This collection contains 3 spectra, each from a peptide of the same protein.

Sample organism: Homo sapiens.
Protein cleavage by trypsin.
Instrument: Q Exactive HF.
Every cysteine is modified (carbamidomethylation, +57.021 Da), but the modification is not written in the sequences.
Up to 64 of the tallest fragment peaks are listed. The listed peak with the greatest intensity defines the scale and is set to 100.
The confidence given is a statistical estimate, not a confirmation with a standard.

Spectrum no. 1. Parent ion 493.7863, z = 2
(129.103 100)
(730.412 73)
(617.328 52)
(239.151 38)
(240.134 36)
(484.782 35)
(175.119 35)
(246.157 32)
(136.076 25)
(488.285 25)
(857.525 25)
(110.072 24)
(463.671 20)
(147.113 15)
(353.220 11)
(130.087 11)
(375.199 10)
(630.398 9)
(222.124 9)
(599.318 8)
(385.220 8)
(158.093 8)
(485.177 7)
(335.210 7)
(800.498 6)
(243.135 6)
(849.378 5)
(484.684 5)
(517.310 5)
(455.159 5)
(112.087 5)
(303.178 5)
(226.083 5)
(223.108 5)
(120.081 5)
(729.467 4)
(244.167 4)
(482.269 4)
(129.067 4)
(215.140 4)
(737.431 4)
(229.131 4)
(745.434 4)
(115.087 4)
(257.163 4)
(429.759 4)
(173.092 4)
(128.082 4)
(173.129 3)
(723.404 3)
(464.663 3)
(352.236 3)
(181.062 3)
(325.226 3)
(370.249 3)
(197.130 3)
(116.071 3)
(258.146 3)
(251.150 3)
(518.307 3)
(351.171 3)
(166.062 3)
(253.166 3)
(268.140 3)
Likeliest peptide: QKIELEAR
Estimated confidence: high
Fragment ions:
(129.103 100) "none"
(730.412 73) "y6"
(617.328 52) "y5"
(239.151 38) "b2-H2O"
(240.134 36) "b2-NH3"
(484.782 35) "precursor-H2O(2+)"
(175.119 35) "y1"
(246.157 32) "y2"
(136.076 25) "none"
(488.285 25) "y4"
(857.525 25) "none"
(110.072 24) "none"
(463.671 20) "none"
(147.113 15) "none"
(353.220 11) "b3-NH3"
(130.087 11) "none"
(375.199 10) "y3"
(630.398 9) "none"
(222.124 9) "none"
(599.318 8) "y5-H2O"
(385.220 8) "none"
(158.093 8) "y1-NH3"
(485.177 7) "none"
(335.210 7) "none"
(800.498 6) "none"
(243.135 6) "internal IE"
(849.378 5) "none"
(484.684 5) "none"
(517.310 5) "none"
(455.159 5) "none"
(112.087 5) "Imm-R-NH3"
(303.178 5) "none"
(226.083 5) "none"
(223.108 5) "none"
(120.081 5) "none"
(729.467 4) "none"
(244.167 4) "none"
(482.269 4) "b4-NH3"
(129.067 4) "none"
(215.140 4) "internal IE-CO"
(737.431 4) "none"
(229.131 4) "y2-NH3"
(745.434 4) "none"
(115.087 4) "none"
(257.163 4) "b2"
(429.759 4) "y7(2+)"
(173.092 4) "none"
(128.082 4) "none"
(173.129 3) "none"
(723.404 3) "b6-H2O"
(464.663 3) "none"
(352.236 3) "b3-H2O"
(181.062 3) "none"
(325.226 3) "none"
(370.249 3) "b3"
(197.130 3) "none"
(116.071 3) "none"
(258.146 3) "none"
(251.150 3) "none"
(518.307 3) "none"
(351.171 3) "none"
(166.062 3) "none"
(253.166 3) "none"
(268.140 3) "none"

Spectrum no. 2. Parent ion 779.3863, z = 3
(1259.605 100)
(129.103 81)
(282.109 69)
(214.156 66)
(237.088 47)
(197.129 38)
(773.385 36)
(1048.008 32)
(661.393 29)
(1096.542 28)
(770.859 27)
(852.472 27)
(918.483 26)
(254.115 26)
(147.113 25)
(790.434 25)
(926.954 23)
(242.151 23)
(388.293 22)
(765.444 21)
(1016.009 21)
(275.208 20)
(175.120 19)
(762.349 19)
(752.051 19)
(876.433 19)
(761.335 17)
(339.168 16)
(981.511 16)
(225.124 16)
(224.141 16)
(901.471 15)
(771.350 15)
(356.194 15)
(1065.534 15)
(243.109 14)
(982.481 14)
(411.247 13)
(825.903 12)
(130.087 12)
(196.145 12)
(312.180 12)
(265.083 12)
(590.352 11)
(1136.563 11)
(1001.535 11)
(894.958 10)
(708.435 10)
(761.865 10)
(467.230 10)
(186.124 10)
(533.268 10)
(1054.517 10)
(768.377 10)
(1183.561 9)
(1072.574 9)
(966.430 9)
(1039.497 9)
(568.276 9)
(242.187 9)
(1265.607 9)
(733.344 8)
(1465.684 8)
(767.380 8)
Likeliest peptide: QLNQTTGKAEEAM(+15.99)QEASDLKK
Estimated confidence: high
Fragment ions:
(1259.605 100) "none"
(129.103 81) "y1-H2O"
(282.109 69) "none"
(214.156 66) "a2"
(237.088 47) "none"
(197.129 38) "none"
(773.385 36) "precursor-H2O(3+)"
(1048.008 32) "y19(2+)"
(661.393 29) "y6"
(1096.542 28) "none"
(770.859 27) "none"
(852.472 27) "none"
(918.483 26) "y8"
(254.115 26) "none"
(147.113 25) "y1"
(790.434 25) "y7"
(926.954 23) "y17(2+)"
(242.151 23) "b2"
(388.293 22) "y3"
(765.444 21) "none"
(1016.009 21) "y19-CH4SO(2+)"
(275.208 20) "y2"
(175.120 19) "none"
(762.349 19) "none"
(752.051 19) "none"
(876.433 19) "y16(2+)"
(761.335 17) "none"
(339.168 16) "b3-NH3"
(981.511 16) "none"
(225.124 16) "b2-NH3"
(224.141 16) "b2-H2O"
(901.471 15) "y8-NH3"
(771.350 15) "none"
(356.194 15) "b3"
(1065.534 15) "y9"
(243.109 14) "internal NQ"
(982.481 14) "y18-NH3(2+)"
(411.247 13) "none"
(825.903 12) "y15(2+)"
(130.087 12) "y1-NH3"
(196.145 12) "none"
(312.180 12) "none"
(265.083 12) "none"
(590.352 11) "y5"
(1136.563 11) "y10"
(1001.535 11) "y9-CH4SO"
(894.958 10) "y17-CH4SO(2+)"
(708.435 10) "none"
(761.865 10) "none"
(467.230 10) "b4-NH3"
(186.124 10) "internal GK"
(533.268 10) "y9(2+)"
(1054.517 10) "b10-NH3"
(768.377 10) "none"
(1183.561 9) "b11-NH3"
(1072.574 9) "none"
(966.430 9) "b18-NH3(2+)"
(1039.497 9) "y19-NH3(2+)"
(568.276 9) "b5-NH3"
(242.187 9) "internal LK"
(1265.607 9) "y11"
(733.344 8) "y13(2+)"
(1465.684 8) "y13"
(767.380 8) "none"

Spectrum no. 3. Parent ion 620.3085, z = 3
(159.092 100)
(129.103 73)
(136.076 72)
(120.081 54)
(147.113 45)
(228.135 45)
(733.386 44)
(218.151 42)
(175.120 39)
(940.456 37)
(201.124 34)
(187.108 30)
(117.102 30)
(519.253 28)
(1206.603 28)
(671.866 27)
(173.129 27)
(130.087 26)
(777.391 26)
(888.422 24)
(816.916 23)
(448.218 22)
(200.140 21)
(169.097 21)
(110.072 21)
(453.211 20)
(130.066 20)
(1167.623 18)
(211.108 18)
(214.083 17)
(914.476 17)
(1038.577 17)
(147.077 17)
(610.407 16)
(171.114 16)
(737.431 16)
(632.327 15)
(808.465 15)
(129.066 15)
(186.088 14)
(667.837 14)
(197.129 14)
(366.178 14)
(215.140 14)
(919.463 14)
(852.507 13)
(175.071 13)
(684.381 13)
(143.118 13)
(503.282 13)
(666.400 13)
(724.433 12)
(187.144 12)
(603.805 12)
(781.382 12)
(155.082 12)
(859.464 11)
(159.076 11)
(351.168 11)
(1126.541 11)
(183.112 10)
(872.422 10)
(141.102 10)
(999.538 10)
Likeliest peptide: DLHSPVAGYWLTASGER
Estimated confidence: high
Fragment ions:
(159.092 100) "Imm-W"
(129.103 73) "none"
(136.076 72) "Imm-Y"
(120.081 54) "none"
(147.113 45) "none"
(228.135 45) "internal VAG"
(733.386 44) "y7"
(218.151 42) "none"
(175.120 39) "y1"
(940.456 37) "b9"
(201.124 34) "a2"
(187.108 30) "none"
(117.102 30) "none"
(519.253 28) "y5"
(1206.603 28) "none"
(671.866 27) "none"
(173.129 27) "none"
(130.087 26) "none"
(777.391 26) "b8"
(888.422 24) "none"
(816.916 23) "none"
(448.218 22) "y4"
(200.140 21) "none"
(169.097 21) "none"
(110.072 21) "Imm-H"
(453.211 20) "b4"
(130.066 20) "none"
(1167.623 18) "none"
(211.108 18) "b2-H2O"
(214.083 17) "none"
(914.476 17) "none"
(1038.577 17) "none"
(147.077 17) "none"
(610.407 16) "none"
(171.114 16) "none"
(737.431 16) "none"
(632.327 15) "none"
(808.465 15) "none"
(129.066 15) "none"
(186.088 14) "none"
(667.837 14) "none"
(197.129 14) "none"
(366.178 14) "b3"
(215.140 14) "none"
(919.463 14) "y8"
(852.507 13) "none"
(175.071 13) "none"
(684.381 13) "none"
(143.118 13) "none"
(503.282 13) "none"
(666.400 13) "none"
(724.433 12) "none"
(187.144 12) "none"
(603.805 12) "none"
(781.382 12) "none"
(155.082 12) "none"
(859.464 11) "none"
(159.076 11) "none"
(351.168 11) "none"
(1126.541 11) "b10"
(183.112 10) "none"
(872.422 10) "none"
(141.102 10) "none"
(999.538 10) "none"

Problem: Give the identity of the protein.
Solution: Isoform 3 of Dystonin (DST, Q03001-3).